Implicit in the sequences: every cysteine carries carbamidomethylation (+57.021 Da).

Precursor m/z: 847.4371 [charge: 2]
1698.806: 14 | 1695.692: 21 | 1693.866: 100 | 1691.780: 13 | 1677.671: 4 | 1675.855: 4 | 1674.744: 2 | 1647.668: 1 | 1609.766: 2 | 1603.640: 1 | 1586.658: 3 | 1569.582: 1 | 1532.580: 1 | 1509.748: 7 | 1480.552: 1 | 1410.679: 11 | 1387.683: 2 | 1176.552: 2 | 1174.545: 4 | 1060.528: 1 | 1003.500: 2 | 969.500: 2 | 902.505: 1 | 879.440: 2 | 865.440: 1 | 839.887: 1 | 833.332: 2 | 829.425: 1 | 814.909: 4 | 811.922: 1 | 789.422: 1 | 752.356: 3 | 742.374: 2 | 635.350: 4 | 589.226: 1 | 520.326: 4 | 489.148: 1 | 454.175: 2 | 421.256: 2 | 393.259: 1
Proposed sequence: ALVHVDGHLYELDGR - very strong, 99%
Chemical formula: C75H116N22O23
Calculated mass: 1692.8584 Da
Mass error: +0.8 ppm
Intensity explained: 59%
Cleavages seen: 8 of 14
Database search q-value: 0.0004
Organism: Mus musculus
Neutral mass: 1692.860 Da
Interpreted peaks:
  752.356 y6+
  865.440 y7+
  1174.545 y10+
  1410.679 y12+
  1509.748 y13+
  811.922 y14++
  421.256 b4+
  520.326 b5+
  635.350 b6+
  829.425 b8+
  393.259 a4+
  1693.866 prec+

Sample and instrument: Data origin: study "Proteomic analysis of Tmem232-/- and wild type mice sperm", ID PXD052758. The sample material stems from Mus musculus. Conditions of this sample: material: sperm from caudal epididymis; time: 8 weeks old; multiplexed genotypes: Tmem232 knockout and wild type. Proteolysis was carried out with trypsin. Spectra from timsTOF Pro. Fragment m/z values are singly charged equivalents where a charge could be assigned, and as recorded otherwise.